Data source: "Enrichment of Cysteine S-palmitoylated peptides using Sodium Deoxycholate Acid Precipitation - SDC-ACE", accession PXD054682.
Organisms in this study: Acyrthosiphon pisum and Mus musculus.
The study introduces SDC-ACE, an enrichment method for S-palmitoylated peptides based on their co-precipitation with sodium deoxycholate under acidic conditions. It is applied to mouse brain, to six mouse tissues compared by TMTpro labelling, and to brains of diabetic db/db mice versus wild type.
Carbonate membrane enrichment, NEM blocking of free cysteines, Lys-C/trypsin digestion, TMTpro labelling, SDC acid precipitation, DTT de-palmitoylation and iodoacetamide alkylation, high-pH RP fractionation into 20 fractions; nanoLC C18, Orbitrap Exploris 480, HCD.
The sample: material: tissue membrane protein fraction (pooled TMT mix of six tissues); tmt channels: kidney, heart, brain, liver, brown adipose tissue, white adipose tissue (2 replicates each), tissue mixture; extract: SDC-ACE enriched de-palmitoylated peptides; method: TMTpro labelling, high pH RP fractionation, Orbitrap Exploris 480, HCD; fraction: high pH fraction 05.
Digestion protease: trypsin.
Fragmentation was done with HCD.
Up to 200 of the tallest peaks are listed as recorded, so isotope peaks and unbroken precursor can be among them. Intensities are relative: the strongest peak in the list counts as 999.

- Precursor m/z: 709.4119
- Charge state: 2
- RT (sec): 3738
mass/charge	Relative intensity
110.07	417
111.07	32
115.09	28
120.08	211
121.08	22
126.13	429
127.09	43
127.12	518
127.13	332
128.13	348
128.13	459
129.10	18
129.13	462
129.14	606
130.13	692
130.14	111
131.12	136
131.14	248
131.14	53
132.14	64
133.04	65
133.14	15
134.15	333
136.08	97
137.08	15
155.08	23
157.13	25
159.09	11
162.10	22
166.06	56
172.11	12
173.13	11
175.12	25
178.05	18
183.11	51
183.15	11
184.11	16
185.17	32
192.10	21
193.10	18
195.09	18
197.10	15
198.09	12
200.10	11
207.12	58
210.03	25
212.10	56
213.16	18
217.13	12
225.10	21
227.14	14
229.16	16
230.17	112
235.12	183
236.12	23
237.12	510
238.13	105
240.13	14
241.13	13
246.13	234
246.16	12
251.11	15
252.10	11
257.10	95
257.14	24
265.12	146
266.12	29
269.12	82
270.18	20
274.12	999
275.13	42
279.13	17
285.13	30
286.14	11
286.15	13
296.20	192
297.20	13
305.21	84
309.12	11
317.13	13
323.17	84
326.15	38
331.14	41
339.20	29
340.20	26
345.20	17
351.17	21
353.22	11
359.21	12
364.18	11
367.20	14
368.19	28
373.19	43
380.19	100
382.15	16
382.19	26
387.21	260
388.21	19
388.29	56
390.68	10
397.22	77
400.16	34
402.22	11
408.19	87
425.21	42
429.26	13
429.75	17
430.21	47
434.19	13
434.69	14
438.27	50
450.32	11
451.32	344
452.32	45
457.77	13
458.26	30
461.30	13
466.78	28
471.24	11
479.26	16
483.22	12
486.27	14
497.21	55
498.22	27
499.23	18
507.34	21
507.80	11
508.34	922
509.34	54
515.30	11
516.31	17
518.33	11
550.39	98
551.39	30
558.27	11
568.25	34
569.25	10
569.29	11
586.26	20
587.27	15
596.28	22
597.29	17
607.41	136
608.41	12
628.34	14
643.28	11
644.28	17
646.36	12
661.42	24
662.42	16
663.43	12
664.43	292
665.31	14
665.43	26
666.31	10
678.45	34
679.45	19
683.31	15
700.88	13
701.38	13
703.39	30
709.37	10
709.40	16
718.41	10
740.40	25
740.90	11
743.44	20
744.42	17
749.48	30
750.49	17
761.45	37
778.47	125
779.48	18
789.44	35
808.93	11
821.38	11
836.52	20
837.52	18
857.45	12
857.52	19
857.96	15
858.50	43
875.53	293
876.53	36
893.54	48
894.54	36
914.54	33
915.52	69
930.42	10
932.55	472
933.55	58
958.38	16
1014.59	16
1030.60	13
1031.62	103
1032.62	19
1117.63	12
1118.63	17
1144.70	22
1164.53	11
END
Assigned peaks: tag reporter (126.13); internal GP-CO (127.09); tag reporter (127.12); tag reporter (127.13); tag reporter (128.13); tag reporter (128.13); tag reporter (129.13); tag reporter (129.14); tag reporter (130.13); tag reporter (130.14); tag reporter (131.14); tag reporter (131.14); tag reporter (132.14); Imm-C(cam) (133.04); tag reporter (133.14); tag reporter (134.15); internal GP (155.08); internal PN-CO (184.11); internal IV-CO (185.17); internal PN (212.10); internal IV (213.16); a2 (246.13); internal GPN (269.12); internal IVG (270.18); b2 (274.12); b2 13C (275.13); cleaved tag (305.21); internal GPNG (326.15); a3 (359.21); internal VGPN (368.19); internal C[Carbamidomethyl]IV (373.19); b3 (387.21); b3 13C (388.21); internal PNGVG (425.21); y6-NH3²⁺ (429.75); internal C[Carbamidomethyl]IVG (430.21); y6²⁺ (438.27); y1 (451.32); y1 13C (452.32); y7-NH3²⁺ (458.26); y7²⁺ (466.78); b4 (486.27); y8-NH3²⁺ (507.80); y2 (508.34); y2 13C (509.34); y3 (607.41); y3 13C (608.41); y4 (664.43); y4 13C (665.43); y5-NH3 (761.45); y5 (778.47); y5 13C (779.48); y6-NH3 (858.50); y6 (875.53); y6 13C (876.53); y7-NH3 (915.52); y7 (932.55); y7 13C (933.55); y8-NH3 (1014.59); y8 (1031.62); y8 13C (1032.62); y9 (1144.70)
Possible sequences:
#1 IC[Carbamidomethyl]IVGPNGVGK[TMTpro] - 0.99
PTMs: carbamidomethylation on C2 and a TMTpro tag on K11; Calculated monoisotopic mass: 1416.8084 Da; Precursor error: +0.6 ppm; Explained intensity: 67%; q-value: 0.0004; From protein: ATP-binding cassette sub-family F member 1 (Abcf1, Q6P542); Protein positions: 646-656; Order not fixed by the main ion series: I1-C2